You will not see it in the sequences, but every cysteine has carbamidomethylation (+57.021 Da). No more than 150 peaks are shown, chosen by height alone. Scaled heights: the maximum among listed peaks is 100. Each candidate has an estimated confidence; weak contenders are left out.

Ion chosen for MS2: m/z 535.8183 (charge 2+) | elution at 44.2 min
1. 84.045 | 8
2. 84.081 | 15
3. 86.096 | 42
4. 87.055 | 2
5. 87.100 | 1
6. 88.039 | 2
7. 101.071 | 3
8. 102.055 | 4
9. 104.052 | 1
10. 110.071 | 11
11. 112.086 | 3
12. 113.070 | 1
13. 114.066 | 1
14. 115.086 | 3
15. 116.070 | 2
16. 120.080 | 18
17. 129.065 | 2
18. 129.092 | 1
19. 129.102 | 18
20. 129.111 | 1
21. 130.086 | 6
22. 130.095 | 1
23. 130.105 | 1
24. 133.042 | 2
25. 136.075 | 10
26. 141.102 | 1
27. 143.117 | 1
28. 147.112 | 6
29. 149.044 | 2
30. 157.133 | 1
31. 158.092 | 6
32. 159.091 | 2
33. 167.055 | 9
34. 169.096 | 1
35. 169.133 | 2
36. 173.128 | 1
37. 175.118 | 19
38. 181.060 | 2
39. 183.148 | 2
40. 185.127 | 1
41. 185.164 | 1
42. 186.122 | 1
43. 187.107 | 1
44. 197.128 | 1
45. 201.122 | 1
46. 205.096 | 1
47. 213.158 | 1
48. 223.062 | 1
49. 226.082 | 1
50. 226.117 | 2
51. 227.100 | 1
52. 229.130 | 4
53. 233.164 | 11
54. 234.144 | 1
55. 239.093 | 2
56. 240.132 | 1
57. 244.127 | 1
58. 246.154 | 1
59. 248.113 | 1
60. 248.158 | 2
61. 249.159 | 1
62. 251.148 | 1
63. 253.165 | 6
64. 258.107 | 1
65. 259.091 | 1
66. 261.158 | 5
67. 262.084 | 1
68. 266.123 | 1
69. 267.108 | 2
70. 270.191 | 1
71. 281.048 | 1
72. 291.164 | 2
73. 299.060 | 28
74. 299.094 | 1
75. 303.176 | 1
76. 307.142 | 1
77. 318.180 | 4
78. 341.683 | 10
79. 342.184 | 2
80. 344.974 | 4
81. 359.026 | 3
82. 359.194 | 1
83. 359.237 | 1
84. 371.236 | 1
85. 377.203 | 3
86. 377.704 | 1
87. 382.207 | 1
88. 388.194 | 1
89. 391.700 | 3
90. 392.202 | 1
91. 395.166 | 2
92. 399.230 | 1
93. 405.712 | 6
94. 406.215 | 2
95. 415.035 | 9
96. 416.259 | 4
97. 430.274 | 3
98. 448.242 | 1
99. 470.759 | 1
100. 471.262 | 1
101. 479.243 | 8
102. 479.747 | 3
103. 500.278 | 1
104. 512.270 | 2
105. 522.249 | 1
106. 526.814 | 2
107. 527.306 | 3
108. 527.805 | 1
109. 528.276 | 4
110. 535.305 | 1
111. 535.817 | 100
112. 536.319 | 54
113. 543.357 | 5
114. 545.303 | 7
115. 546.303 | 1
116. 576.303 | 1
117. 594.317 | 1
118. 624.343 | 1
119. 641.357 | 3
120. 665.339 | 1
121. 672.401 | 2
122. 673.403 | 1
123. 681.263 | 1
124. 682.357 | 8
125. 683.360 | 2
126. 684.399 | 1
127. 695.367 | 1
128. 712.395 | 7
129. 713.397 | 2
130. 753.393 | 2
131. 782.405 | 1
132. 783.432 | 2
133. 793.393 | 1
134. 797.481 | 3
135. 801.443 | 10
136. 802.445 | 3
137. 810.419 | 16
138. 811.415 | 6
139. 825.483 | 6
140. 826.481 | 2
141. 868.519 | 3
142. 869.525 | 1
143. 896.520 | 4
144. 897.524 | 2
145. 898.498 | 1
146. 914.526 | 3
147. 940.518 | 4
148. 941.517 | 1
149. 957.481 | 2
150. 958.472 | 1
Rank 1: IREEIALAR - 0.99
Calculated mass: 1069.6244 Da; Backbone bonds with an ion: 7 of 8
Peaks accounted for:
mz,ion
535.82,precursor^2
536.32,precursor^2 M+1
86.10,L/I immonium
175.12,y(1)
801.44,y(7)
84.05,E-18 immonium
712.40,b(6)
253.17,b(2)-17
825.48,b(7)
158.09,y(1)-17
543.36,y(5)
896.52,b(8)
102.06,E immonium
940.52,y(8)-17
229.13,y(2)-17
528.28,b(4)
797.48,a(7)
430.27,y(4)
868.52,a(8)
527.31,precursor-17^2
802.45,y(7) M+1
112.09,R-17 immonium
641.36,b(5)
526.81,precursor-18^2
713.40,b(6) M+1
897.52,b(8) M+1
672.40,y(6)
826.48,b(7) M+1
783.43,y(7)-18
869.53,a(8) M+1
684.40,a(6)
87.10,L/I immonium M+1
470.76,y(8)-17^2
527.81,precursor-17^2 M+1
471.26,y(8)-17^2 M+1
270.19,b(2)
246.15,y(2)
129.11,R immonium
382.21,b(3)-17
399.23,b(3)
673.40,y(6) M+1
359.24,y(3)
371.24,a(3)
695.37,b(6)-17
941.52,y(8)-17 M+1
500.28,a(4)

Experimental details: Sampled organism(s): Mytilus edulis. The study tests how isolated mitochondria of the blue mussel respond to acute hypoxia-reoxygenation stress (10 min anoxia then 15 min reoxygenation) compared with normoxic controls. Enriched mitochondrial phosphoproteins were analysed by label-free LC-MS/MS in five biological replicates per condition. Recorded for this sample: material: digestive gland mitochondria; extract: phosphoprotein enrichment; treatment: hypoxia-reoxygenation (10 min anoxia, 15 min reoxygenation). The enzyme used for digestion was trypsin. The mass spectrometer used for acquisition was Q Exactive.